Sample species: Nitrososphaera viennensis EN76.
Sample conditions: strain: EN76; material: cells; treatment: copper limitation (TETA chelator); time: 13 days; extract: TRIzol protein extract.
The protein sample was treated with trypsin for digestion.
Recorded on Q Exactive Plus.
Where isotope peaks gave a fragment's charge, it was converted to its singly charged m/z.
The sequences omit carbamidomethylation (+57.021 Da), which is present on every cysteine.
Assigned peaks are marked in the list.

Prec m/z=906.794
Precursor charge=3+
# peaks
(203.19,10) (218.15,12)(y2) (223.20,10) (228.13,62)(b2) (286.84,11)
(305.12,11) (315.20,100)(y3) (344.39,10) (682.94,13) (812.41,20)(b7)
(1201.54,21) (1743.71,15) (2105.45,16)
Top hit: VQVSNHFMADAINKQVNESKYPAK
Conf.: 60%
Next best: other 40%
Neutral mass: 2717.360 Da